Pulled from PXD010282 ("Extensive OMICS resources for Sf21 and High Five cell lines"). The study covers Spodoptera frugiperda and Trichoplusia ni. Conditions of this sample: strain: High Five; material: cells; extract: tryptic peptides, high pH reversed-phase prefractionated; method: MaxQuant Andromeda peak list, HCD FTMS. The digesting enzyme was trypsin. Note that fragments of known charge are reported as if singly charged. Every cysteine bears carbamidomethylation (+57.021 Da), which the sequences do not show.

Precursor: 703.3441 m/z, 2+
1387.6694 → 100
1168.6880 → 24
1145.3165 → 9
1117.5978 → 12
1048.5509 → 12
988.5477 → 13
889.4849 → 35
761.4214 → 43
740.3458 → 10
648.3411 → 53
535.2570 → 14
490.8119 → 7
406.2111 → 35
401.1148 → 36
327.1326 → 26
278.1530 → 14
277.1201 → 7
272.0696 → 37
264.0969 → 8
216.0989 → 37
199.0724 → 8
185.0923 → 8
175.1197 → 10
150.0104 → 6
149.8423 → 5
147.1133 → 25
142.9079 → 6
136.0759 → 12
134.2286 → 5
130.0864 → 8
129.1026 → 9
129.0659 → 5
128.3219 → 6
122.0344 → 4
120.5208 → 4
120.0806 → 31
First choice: QCEVQILEGAMK
Estimated confidence: 99%
Competing matches: none close
Modified residues: only the fixed ones | Elemental formula: C58H100N16O20S2 | Precursor error: -0.3 ppm | Share of listed intensity explained: 51% | Bond coverage: 9 of 11 | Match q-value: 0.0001 | Source protein: protein-histidine N-methyltransferase (LOC113494515, A0A7E5VKG3) | Species: Trichoplusia ni | Observed mass: 1404.674 Da | Residues whose order the peaks leave open: Q1-C2, G9-A10
Peaks accounted for:
- y1, 147.1133
- y2, 278.1530
- y4, 406.2111
- y5, 535.2570
- y6, 648.3411
- y7, 761.4214
- y8, 889.4849
- y9, 988.5477
- y10, 1117.5978
- y1-H2O, 129.1026
- y1-NH3, 130.0864
- b2-NH3, 272.0696
- b3-NH3, 401.1148
- b6-H2O, 740.3458
- internal GA, 129.0659